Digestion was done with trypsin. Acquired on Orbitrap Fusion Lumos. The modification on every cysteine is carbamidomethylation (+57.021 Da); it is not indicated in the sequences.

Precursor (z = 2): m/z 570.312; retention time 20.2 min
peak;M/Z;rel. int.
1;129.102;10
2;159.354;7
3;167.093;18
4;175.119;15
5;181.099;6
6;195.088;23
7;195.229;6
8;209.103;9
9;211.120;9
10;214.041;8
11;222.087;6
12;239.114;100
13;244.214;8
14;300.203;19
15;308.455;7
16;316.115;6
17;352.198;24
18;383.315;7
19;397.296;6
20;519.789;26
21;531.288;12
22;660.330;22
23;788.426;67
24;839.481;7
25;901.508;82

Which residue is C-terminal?
Arginine, R.

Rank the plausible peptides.
* THIKENIER [0.99]

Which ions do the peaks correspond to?
175.119 y1; 211.120 a2; 239.114 b2; 352.198 b3; 519.789 y8++; 531.288 y4; 660.330 y5; 788.426 y6; 901.508 y7

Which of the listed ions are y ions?
y1, y4, y5, y6, y7 and y8.

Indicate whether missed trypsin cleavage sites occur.
Missed after K4; count 1.

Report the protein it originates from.
Type A flavoprotein, putative (EHI_096710, B1N2F9), residues 241 to 249.

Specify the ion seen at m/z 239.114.
The peak at m/z 239.114 is the ion b2, which here means the first 2 residues (TH), charge 1+.